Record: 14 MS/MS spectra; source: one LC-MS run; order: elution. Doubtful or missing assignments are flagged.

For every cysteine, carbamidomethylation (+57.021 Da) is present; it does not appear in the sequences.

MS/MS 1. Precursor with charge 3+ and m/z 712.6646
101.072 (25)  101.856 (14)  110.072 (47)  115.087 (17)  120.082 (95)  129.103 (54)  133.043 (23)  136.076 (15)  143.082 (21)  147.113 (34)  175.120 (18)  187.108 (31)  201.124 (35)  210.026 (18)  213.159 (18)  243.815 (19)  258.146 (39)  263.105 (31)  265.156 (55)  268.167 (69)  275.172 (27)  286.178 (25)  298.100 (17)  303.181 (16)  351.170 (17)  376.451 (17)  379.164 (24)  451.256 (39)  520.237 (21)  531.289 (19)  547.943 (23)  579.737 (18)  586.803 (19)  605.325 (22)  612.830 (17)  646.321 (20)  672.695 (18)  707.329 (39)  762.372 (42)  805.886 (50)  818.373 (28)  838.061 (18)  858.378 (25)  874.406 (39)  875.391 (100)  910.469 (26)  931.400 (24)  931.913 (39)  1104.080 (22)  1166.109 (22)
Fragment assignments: 147.113 is y(1)+ +K | 275.172 is y(2)+ +Q | 605.325 is y(10)++ | 762.372 is y(13)++ +GPC | 805.886 is y(14)++ +S | 874.406 is y(15)++ +H | 931.400 is b(16)++ | 129.103 is y(1)-H2O+ | 258.146 is y(2)-NH3+ | 858.378 is b(15)-NH3++ | 201.124 is a(2)+ | 101.072 is imm(Q) | 110.072 is imm(H) | 133.043 is imm(C(cam))
Top hit: DLCHSGPCPPCRVPVEQK
Estimated confidence: probable, 90%
Mods: only the fixed ones
From protein: Uncharacterized protein (Mp_1g08660, A0AAF6AN07)

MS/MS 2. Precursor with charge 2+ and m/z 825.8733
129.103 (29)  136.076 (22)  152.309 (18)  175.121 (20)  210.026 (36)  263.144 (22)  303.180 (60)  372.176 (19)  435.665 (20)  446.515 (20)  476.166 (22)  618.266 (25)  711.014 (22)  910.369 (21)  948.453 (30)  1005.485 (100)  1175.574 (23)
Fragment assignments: 175.121 is y(1)+ +R | 303.180 is y(2)+ +Q | 948.453 is y(8)+ | 1005.485 is y(9)+ +G | 1175.574 is y(11)+ +GL | 476.166 is b(5)+
Top hit: SGSEDGLGGQLTMDQR
Estimated confidence: probable, 90%
Mods: none
From protein: RAF-like serine/threonine-protein kinase PRAF (PRAF, A0A2R6XIK6)

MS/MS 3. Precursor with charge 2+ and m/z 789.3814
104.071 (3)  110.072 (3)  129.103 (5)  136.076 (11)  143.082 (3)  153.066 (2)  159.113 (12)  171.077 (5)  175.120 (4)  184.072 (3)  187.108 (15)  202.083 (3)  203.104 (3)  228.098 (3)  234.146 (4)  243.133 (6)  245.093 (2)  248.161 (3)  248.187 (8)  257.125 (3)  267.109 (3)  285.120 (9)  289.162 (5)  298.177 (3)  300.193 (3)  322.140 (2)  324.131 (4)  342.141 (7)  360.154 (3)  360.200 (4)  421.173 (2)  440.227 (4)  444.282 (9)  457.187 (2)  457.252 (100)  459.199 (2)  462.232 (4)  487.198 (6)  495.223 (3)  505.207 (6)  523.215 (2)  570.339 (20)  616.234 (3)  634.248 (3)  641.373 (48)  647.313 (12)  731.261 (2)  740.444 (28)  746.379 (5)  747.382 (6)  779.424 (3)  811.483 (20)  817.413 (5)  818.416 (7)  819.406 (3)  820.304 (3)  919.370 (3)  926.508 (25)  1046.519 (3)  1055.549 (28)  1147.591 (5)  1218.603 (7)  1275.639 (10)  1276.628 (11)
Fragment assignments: 175.120 is y(1)+ +R | 289.162 is y(3)+ +GG | 360.200 is y(4)+ +A | 457.252 is y(5)+ +P | 570.339 is y(6)+ +L | 641.373 is y(7)+ +A | 740.444 is y(8)+ +V | 811.483 is y(9)+ +A | 926.508 is y(10)+ +D | 1055.549 is y(11)+ +E | 1218.603 is y(12)+ +Y | 1275.639 is y(13)+ +G | 202.083 is b(3)+ +GGS | 360.154 is b(5)+ +TG | 523.215 is b(6)+ +Y | 440.227 is y(5)-NH3+ | 184.072 is b(3)-H2O+ | 285.120 is b(4)-H2O+ | 342.141 is b(5)-H2O+ | 505.207 is b(6)-H2O+ | 634.248 is b(7)-H2O+ | 820.304 is b(9)-H2O+ | 495.223 is a(6)+ | 322.140 is TGY internal | 136.076 is imm(Y)
Top hit: GGSTGYEDAVALPAGGR
Estimated confidence: confident, 99%
Mods: none
From protein: 33 kDa subunit of oxygen evolving system of photosystem II (AXG93_4295s1910, A0A176WD99)
Likely co-fragmented peptide: SVLETDLAVGQGGNSK [z=2] - 187.108 is b(2)+ | 234.146 is y(2)+ | 300.193 is b(3)+ | 462.232 is y(5)+ | 647.313 is y(7)+ | 746.379 is y(8)+

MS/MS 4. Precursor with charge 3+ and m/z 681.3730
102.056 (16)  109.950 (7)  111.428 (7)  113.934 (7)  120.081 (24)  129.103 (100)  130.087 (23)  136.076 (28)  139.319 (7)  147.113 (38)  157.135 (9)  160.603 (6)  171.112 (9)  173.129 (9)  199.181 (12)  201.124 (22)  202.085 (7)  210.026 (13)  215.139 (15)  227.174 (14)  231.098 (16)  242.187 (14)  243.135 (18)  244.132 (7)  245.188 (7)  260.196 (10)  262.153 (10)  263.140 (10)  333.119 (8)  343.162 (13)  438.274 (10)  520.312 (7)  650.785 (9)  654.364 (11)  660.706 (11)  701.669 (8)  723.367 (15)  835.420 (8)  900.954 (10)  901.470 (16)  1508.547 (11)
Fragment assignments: 147.113 is y(1)+ +K | 260.196 is y(2)+ +I | 520.312 is y(4)+ +M[Oxidation]L | 723.367 is y(12)++ | 900.954 is y(15)++ +EII | 242.187 is b(2)+ +KL | 835.420 is b(14)++ | 129.103 is y(1)-H2O+ | 130.087 is y(1)-NH3+ | 102.056 is imm(E)
Top hit: KLEIIKVDDEMHAM[Oxidation]LIK
Estimated confidence: likely, 65%
Next best: KLEIIKVDDEM[Oxidation]HAMLIK - unlikely, 20%
Localization is not certain.

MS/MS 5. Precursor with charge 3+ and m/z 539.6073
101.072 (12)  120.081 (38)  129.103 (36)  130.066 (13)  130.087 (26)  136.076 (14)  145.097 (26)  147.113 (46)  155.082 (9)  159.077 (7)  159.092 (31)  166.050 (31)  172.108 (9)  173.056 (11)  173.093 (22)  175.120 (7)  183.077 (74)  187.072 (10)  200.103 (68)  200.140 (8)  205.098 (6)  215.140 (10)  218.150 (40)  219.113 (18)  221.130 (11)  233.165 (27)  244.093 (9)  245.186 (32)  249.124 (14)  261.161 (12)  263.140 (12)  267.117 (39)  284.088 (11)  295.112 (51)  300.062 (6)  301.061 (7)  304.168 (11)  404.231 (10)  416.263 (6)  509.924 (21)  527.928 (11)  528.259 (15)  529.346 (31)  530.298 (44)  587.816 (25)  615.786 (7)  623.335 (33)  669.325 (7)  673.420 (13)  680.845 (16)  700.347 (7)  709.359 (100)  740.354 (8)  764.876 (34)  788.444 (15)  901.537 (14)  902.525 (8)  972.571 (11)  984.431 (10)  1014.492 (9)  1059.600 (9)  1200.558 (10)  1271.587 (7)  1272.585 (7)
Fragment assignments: 147.113 is y(1)+ +K | 218.150 is y(2)+ +A | 404.231 is y(3)+ +W | 673.420 is y(5)+ +RL | 788.444 is y(6)+ +D | 901.537 is y(7)+ +L | 972.571 is y(8)+ +A | 1059.600 is y(9)+ +S | 530.298 is y(9)++ | 587.816 is y(10)++ +D | 623.335 is y(11)++ +A | 680.845 is y(12)++ +D | 709.359 is y(13)++ +G | 200.103 is b(2)+ +AQ | 129.103 is y(1)-H2O+ | 130.087 is y(1)-NH3+ | 200.140 is y(2)-H2O+ | 764.876 is y(14)-NH3++ | 183.077 is b(2)-NH3+ | 172.108 is a(2)+ | 159.077 is SA internal | 173.056 is GD internal | 187.072 is DA internal | 244.093 is GDA internal | 101.072 is imm(Q) | 159.092 is imm(W)
Top hit: AQGDADSALDRLWAK
Estimated confidence: confident, 99%
Mods: none

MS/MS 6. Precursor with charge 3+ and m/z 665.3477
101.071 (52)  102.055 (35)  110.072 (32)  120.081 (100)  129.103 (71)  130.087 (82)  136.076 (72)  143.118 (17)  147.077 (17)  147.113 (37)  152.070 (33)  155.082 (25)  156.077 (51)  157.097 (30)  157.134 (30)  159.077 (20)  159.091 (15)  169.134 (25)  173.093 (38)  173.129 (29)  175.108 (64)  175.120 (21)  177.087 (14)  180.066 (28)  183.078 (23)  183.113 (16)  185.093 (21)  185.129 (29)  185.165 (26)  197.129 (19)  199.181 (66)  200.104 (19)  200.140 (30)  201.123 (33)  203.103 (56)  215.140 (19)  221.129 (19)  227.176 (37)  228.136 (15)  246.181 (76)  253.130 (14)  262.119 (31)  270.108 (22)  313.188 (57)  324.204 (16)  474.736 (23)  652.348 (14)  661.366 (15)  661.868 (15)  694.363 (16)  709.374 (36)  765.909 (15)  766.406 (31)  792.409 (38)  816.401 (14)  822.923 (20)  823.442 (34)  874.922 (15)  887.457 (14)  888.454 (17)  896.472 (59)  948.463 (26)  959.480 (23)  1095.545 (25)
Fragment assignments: 147.113 is y(1)+ +K | 246.181 is y(2)+ +V | 709.374 is y(12)++ | 765.909 is y(13)++ +L | 822.923 is y(14)++ +N | 896.472 is y(15)++ +F | 203.103 is b(2)+ +TT | 874.922 is b(15)++ | 129.103 is y(1)-H2O+ | 130.087 is y(1)-NH3+ | 887.457 is y(15)-H2O++ | 185.093 is b(2)-H2O+ | 175.108 is a(2)+ | 102.055 is imm(E) | 110.072 is imm(H) | 120.081 is imm(F) | 136.076 is imm(Y)
Top hit: TTFNLLDEHKTGYLDVK
Estimated confidence: probable, 90%
Mods: none
From protein: Ion transport domain-containing protein (AXG93_509s1530, A0A176W9B8)

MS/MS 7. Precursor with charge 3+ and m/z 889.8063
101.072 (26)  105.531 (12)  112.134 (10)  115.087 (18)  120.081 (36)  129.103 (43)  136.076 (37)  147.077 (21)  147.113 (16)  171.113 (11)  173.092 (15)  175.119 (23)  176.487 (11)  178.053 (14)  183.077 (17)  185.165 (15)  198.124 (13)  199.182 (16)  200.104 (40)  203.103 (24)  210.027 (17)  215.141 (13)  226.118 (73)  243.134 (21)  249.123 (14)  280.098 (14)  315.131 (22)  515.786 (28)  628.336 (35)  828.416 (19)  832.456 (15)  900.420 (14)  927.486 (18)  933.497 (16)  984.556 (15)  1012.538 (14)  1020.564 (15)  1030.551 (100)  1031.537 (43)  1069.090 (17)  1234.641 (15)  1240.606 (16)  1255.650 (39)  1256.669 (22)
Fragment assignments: 147.113 is y(1)+ +K | 832.456 is y(9)+ | 933.497 is y(10)+ +T | 1030.551 is y(11)+ +P | 515.786 is y(11)++ | 1255.650 is y(13)+ +PQ | 628.336 is y(13)++ | 1069.090 is y(22)++ | 1234.641 is y(25)++ +DSE | 200.104 is b(2)+ +AQ | 315.131 is b(3)+ +D | 927.486 is b(9)+ | 129.103 is y(1)-H2O+ | 1012.538 is y(11)-H2O+ | 183.077 is b(2)-NH3+ | 101.072 is imm(Q)
Top hit: AQDSEVALLNKATAPQPTNSSGGGILK
Estimated confidence: probable, 90%
Mods: none
From protein: dynamin GTPase (AXG93_1838s1110, A0A176WGT2)

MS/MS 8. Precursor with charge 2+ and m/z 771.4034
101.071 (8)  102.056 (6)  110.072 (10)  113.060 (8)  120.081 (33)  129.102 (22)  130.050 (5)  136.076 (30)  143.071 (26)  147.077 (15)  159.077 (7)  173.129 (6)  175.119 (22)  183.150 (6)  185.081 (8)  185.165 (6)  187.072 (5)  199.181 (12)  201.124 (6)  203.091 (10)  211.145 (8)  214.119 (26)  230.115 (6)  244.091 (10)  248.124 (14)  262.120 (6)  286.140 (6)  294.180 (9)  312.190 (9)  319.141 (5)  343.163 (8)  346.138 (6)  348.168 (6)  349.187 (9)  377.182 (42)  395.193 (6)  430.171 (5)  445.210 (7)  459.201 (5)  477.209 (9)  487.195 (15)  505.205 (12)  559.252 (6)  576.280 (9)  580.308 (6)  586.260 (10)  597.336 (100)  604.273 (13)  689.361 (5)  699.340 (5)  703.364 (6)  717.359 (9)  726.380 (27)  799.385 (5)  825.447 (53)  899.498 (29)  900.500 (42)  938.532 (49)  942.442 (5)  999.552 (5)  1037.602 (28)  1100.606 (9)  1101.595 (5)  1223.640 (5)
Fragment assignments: 175.119 is y(1)+ +R | 597.336 is y(5)+ | 726.380 is y(6)+ +E | 825.447 is y(7)+ +V | 938.532 is y(8)+ +I | 1037.602 is y(9)+ +V | 262.120 is b(3)+ +GGF | 319.141 is b(4)+ +G | 505.205 is b(6)+ +GE | 604.273 is b(7)+ +V | 717.359 is b(8)+ +I | 580.308 is y(5)-NH3+ | 487.195 is b(6)-H2O+ | 586.260 is b(7)-H2O+ | 477.209 is a(6)+ | 576.280 is a(7)+ | 689.361 is a(8)+ | 159.077 is GE-CO internal | 187.072 is GE internal | 244.091 is GGE internal | 286.140 is GEV internal | 294.180 is PPV internal | 343.163 is GGEV internal | 102.056 is imm(E) | 120.081 is imm(F)
Top hit: GGFGGEVIVEPPVER
Estimated confidence: confident, 99%
Mods: none
From protein: BAT2 N-terminal domain-containing protein (AXG93_1487s1160, A0A176WN51)

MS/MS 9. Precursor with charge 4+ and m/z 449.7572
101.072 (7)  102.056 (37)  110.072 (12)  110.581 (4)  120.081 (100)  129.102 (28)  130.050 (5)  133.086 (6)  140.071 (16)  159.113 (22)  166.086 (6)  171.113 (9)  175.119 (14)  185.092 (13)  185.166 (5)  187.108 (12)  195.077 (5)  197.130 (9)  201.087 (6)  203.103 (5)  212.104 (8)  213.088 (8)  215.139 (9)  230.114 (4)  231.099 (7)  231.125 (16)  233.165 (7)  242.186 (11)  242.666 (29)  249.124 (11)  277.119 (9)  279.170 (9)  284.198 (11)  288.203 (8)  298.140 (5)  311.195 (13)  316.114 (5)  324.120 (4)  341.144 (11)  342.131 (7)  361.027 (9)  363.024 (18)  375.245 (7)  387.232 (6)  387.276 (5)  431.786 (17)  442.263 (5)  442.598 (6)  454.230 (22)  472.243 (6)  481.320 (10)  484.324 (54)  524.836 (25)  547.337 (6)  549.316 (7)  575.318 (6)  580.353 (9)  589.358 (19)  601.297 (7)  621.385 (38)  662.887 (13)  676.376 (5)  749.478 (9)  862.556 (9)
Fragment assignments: 175.119 is y(1)+ +R | 288.203 is y(2)+ +L | 387.276 is y(3)+ +V | 484.324 is y(4)+ +P | 242.666 is y(4)++ | 621.385 is y(5)+ +H | 311.195 is y(5)++ | 749.478 is y(6)+ +K | 375.245 is y(6)++ | 862.556 is y(7)+ +L | 431.786 is y(7)++ | 481.320 is y(8)++ +V | 524.836 is y(9)++ +S | 589.358 is y(10)++ +E | 662.887 is y(11)++ +F | 442.263 is y(11)+++ | 230.114 is b(2)+ +QT | 472.243 is b(4)+ +EL | 580.353 is y(10)-H2O++ | 212.104 is b(2)-H2O+ | 213.088 is b(2)-NH3+ | 341.144 is b(3)-H2O+ | 342.131 is b(3)-NH3+ | 454.230 is b(4)-H2O+ | 601.297 is b(5)-H2O+ | 101.072 is a(1)+ | 159.113 is SV-CO internal | 187.108 is SV internal | 197.130 is PV internal | 203.103 is TE-CO internal | 231.099 is TE internal | 242.186 is LK internal | 249.124 is FE-CO internal | 277.119 is FE internal | 102.056 is imm(E) | 110.072 is imm(H) | 120.081 is imm(F) | 442.598 is y(11)+++ isotope
Top hit: QTELFESVLKHPVLR
Estimated confidence: confident, 99%
Mods: none
From protein: Uncharacterized protein (AXG93_3384s1030, A0A176WEW8)

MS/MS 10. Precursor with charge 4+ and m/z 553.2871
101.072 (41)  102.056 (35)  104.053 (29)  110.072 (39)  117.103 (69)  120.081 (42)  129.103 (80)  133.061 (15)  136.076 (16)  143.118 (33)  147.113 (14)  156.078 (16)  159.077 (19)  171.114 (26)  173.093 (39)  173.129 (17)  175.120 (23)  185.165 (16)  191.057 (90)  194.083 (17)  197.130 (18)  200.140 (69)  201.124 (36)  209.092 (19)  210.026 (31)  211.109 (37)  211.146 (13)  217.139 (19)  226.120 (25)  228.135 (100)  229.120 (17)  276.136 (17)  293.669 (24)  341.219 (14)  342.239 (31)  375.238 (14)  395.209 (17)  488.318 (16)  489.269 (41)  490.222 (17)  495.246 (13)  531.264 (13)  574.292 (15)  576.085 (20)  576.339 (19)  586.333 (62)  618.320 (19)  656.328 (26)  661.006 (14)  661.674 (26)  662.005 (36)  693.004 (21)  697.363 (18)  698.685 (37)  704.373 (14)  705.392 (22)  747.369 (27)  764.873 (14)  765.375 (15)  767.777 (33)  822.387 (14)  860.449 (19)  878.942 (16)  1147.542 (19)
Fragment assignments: 133.061 is y(1)+ +N | 490.222 is y(4)+ +NKD | 618.320 is y(5)+ +K | 747.369 is y(6)+ +E | 860.449 is y(7)+ +L | 495.246 is y(8)++ +E | 1147.542 is y(10)+ +SA | 574.292 is y(10)++ | 764.873 is y(13)++ +HML | 661.674 is y(17)+++ | 228.135 is b(2)+ +VQ | 211.109 is b(2)-NH3+ | 200.140 is a(2)+ | 341.219 is NLL internal | 101.072 is imm(Q) | 102.056 is imm(E) | 104.053 is imm(M) | 110.072 is imm(H) | 662.005 is y(17)+++ isotope | 765.375 is y(13)++ isotope
Top hit: VQNLLNHMLSAELEKNKDN
Estimated confidence: confident, 98%
Mods: none
From protein: Ion transport domain-containing protein (AXG93_509s1530, A0A176W9B8)

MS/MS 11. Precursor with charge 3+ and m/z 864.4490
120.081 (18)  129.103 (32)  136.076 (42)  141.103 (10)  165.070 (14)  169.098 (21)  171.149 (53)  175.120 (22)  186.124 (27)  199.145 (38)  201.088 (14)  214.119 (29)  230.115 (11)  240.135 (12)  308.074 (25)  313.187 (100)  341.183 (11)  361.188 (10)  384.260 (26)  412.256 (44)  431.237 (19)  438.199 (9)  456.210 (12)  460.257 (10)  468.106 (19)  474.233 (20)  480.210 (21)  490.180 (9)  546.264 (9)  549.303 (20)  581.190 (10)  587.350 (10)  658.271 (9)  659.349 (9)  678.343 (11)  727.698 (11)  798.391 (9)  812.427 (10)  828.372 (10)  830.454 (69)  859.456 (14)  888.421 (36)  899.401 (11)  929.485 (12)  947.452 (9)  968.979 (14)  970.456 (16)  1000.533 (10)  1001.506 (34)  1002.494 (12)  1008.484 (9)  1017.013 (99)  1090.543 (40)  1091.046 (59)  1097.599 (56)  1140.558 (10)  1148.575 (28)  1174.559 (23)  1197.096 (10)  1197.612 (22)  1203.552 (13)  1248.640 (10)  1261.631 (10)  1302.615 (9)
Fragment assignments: 175.120 is y(1)+ +R | 830.454 is y(7)+ | 1174.559 is y(11)+ | 1017.013 is y(19)++ | 1090.543 is y(20)++ +F | 1197.096 is y(22)++ +NV | 199.145 is b(2)+ +VV | 313.187 is b(3)+ +N | 412.256 is b(4)+ +V | 171.149 is a(2)+ | 384.260 is a(4)+ | 186.124 is KG internal | 214.119 is VN internal | 361.188 is NVF internal | 460.257 is VNVF internal | 120.081 is imm(F) | 136.076 is imm(Y) | 1091.046 is y(20)++ isotope
Top hit: VVNVFPGVKDAYKGGDDPFLNSPR
Estimated confidence: probable, 90%
Mods: none
Likely co-fragmented peptide: M[Oxidation]CCLFINDLDAGAGR [z=2] - 308.074 is b(2)+ | 431.237 is y(5)+ | 468.106 is b(3)+ | 546.264 is y(6)+ | 581.190 is b(4)+ | 659.349 is y(7)+ | 888.421 is y(9)+ | 1001.506 is y(10)+ | 1148.575 is y(11)+

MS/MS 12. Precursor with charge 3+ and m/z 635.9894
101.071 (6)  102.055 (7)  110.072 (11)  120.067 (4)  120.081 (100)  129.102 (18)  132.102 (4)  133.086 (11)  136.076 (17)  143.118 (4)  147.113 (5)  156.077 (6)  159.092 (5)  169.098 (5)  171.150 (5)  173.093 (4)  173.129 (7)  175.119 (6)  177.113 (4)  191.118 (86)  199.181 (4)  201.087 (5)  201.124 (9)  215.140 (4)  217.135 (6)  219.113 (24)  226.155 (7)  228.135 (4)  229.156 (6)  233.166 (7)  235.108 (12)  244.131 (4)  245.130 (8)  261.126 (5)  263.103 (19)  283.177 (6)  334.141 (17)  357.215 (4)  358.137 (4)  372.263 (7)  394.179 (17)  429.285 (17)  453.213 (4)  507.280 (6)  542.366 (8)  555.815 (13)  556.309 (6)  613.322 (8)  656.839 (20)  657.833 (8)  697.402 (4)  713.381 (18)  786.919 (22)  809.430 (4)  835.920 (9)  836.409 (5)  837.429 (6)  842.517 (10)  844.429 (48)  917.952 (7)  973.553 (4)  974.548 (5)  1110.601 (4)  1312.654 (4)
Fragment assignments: 147.113 is y(1)+ +K | 372.263 is y(3)+ +PK | 429.285 is y(4)+ +G | 215.140 is y(4)++ | 542.366 is y(5)+ +L | 842.517 is y(8)+ +SNV | 973.553 is y(9)+ +M | 1110.601 is y(10)+ +H | 555.815 is y(10)++ | 613.322 is y(11)++ +D | 1312.654 is y(12)+ +S | 656.839 is y(12)++ | 713.381 is y(13)++ +I | 786.919 is y(14)++ +F | 844.429 is y(15)++ +D | 917.952 is y(16)++ +F | 219.113 is b(2)+ +AF | 334.141 is b(3)+ +D | 129.102 is y(1)-H2O+ | 835.920 is y(15)-NH3++ | 191.118 is a(2)+ | 173.129 is IS-CO internal | 201.124 is IS internal | 226.155 is PK internal | 235.108 is FD-CO internal | 263.103 is FD internal | 283.177 is GPK internal | 453.213 is ISDH internal | 110.072 is imm(H) | 120.081 is imm(F) | 974.548 is y(9)+ isotope
Top hit: AFDFISDHMSNVLGPKK
Estimated confidence: confident, 99%
Mods: none
From protein: VHS domain-containing protein (AXG93_3005s1230, A0A176WLE0)

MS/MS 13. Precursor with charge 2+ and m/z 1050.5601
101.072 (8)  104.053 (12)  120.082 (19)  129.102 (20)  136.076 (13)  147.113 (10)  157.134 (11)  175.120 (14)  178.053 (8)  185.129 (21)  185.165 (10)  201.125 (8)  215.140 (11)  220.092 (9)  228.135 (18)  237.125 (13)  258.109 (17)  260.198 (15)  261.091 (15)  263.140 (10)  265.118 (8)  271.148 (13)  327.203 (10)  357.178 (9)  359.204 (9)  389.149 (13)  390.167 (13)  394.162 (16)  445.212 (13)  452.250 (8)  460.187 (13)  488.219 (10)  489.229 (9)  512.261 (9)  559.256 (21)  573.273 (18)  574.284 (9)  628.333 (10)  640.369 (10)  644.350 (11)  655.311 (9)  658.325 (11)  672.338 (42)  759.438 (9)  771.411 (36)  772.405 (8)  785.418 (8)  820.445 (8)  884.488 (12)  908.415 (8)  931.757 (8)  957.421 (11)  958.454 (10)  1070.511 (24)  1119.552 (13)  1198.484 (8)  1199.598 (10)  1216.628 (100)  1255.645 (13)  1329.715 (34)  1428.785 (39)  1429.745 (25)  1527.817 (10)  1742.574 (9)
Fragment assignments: 147.113 is y(1)+ +K | 260.198 is y(2)+ +L | 1216.628 is y(10)+ | 1329.715 is y(11)+ +L | 1428.785 is y(12)+ +V | 185.129 is b(2)+ +IA | 445.212 is b(4)+ +ME | 573.273 is b(5)+ +Q | 672.338 is b(6)+ +V | 771.411 is b(7)+ +V | 884.488 is b(8)+ +L | 129.102 is y(1)-H2O+ | 1199.598 is y(10)-NH3+ | 655.311 is b(6)-NH3+ | 157.134 is a(2)+ | 644.350 is a(6)+ | 228.135 is QV internal | 258.109 is EQ internal | 261.091 is ME internal | 327.203 is QVV internal | 357.178 is EQV internal | 389.149 is MEQ internal | 460.187 is AMEQ internal | 488.219 is MEQV internal | 101.072 is imm(Q) | 104.053 is imm(M)
Top hit: IAMEQVVLPDEQKDMLLK
Estimated confidence: confident, 99%
Mods: none
From protein: AAA+ ATPase domain-containing protein (AXG93_146s1020, A0A176W7G6)

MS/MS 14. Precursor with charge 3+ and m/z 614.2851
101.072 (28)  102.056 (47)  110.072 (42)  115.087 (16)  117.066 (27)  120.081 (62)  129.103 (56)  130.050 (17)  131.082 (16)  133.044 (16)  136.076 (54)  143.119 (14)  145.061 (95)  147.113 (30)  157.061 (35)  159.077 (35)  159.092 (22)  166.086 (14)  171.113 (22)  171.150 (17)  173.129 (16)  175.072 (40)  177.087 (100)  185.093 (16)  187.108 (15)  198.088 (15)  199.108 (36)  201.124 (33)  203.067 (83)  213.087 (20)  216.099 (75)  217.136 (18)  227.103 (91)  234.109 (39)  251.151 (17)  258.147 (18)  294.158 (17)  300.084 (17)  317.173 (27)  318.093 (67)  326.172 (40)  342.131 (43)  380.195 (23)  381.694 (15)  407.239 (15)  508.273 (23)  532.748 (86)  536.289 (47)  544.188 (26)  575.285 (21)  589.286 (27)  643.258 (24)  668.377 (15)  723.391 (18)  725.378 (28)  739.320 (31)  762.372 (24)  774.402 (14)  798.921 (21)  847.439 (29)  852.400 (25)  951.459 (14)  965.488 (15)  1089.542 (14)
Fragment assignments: 177.087 is y(2)+ +SA | 234.109 is y(3)+ +G | 762.372 is y(14)++ | 203.067 is b(2)+ +SD | 318.093 is b(3)+ +D | 544.188 is b(5)+ +PE | 643.258 is b(6)+ +V | 159.077 is y(2)-H2O+ | 216.099 is y(3)-H2O+ | 300.084 is b(3)-H2O+ | 739.320 is b(13)-NH3++ | 175.072 is a(2)+ | 258.147 is IGS internal | 326.172 is PEV internal | 342.131 is DPE internal | 380.195 is IHE internal | 101.072 is imm(Q) | 102.056 is imm(E) | 110.072 is imm(H) | 133.044 is imm(C(cam))
Top hit: SDDPEVCAQIHEIIGSA
Estimated confidence: probable, 90%
Mods: only the fixed ones
From protein: Coatomer subunit gamma (AXG93_2839s1150, A0A176VDS9)

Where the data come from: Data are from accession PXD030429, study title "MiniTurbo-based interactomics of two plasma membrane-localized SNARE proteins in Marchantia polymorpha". Sample: Marchantia polymorpha. The peptides result from digestion with trypsin. Instrument: Q Exactive; fragmentation: HCD.